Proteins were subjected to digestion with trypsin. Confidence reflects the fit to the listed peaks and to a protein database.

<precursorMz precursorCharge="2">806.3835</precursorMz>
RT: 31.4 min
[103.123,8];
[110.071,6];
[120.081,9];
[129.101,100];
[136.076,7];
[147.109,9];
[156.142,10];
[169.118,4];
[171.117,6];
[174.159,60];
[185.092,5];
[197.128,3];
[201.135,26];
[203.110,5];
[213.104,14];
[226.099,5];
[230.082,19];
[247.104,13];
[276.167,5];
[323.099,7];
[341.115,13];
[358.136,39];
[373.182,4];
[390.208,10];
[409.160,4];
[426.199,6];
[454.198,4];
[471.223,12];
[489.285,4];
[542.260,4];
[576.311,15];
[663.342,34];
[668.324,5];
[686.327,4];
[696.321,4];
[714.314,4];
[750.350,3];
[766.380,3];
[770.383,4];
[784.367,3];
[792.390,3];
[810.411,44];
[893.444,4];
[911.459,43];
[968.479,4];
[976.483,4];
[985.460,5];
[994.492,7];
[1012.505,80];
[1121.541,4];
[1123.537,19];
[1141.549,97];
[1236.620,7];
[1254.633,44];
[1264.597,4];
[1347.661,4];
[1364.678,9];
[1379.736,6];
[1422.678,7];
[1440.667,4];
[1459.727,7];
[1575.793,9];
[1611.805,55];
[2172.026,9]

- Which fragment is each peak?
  [(276.167, "y2+ +TR"), (390.208, "y3+ +N"), (576.311, "y5+ +SV"), (663.342, "y6+ +S"), (810.411, "y7+ +F"), (911.459, "y8+ +T"), (1012.505, "y9+ +T"), (1141.549, "y10+ +E"), (1254.633, "y11+ +L"), (358.136, "b3+ +DNQ"), (471.223, "b4+ +L"), (373.182, "y3-NH3+"), (893.444, "y8-H2O+"), (994.492, "y9-H2O+"), (1123.537, "y10-H2O+"), (1236.620, "y11-H2O+"), (1364.678, "y12-H2O+"), (454.198, "b4-NH3+"), (120.081, "F immonium")]

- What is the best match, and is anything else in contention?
  DNQLETTFSSVNTR
Confidence in the match: 99%